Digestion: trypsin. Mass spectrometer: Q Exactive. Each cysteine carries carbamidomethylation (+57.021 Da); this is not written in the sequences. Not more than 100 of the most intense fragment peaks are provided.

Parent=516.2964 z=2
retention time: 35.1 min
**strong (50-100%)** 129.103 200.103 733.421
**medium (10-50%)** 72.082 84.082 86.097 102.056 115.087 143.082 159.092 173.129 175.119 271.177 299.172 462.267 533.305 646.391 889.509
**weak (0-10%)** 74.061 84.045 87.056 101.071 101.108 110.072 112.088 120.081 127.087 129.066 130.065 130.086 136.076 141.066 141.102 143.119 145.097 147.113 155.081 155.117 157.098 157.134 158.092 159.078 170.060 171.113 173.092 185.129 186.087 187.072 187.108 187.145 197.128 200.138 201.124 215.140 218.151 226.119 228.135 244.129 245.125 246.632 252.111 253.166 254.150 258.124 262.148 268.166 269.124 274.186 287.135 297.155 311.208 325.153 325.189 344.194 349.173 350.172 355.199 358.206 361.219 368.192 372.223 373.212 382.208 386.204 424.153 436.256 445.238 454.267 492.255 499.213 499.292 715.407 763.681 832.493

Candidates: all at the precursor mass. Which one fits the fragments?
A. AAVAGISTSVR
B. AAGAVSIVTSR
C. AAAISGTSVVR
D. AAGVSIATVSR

D, sequence AAGVSIATVSR.

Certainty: very high, 99%
What each peak is:
  733.421 y7
  200.103 b3
  129.103 internal GV-CO
  72.082 V immonium
  533.305 y5
  86.097 L/I immonium
  271.177 a4
  143.082 b2
  115.087 a2
  889.509 y9
  646.391 y6
  462.267 y4
  175.119 y1
  299.172 b4
  173.129 internal SI-CO
  157.098 internal GV
  244.129 internal GVS
  157.134 internal IA-CO
  201.124 internal SI
  361.219 y3
  832.493 y8
  262.148 y2
  185.129 internal IA
  155.081 internal AT-H2O
  226.119 internal GVS-H2O
  386.204 b5
  715.407 y7-H2O
  145.097 internal AT-CO
  228.135 internal AGV
  112.088 R-NH3 immonium
  74.061 T immonium
  129.066 internal AG
  158.092 y1-NH3
  368.192 b5-H2O
  173.092 internal AT
  101.071 internal AG-CO
  436.256 y9-H2O++
  245.125 y2-NH3
  358.206 y7-H2O++
  187.108 internal VS
  373.212 internal SIAT
  344.194 y3-NH3
  499.292 b6
  445.238 y4-NH3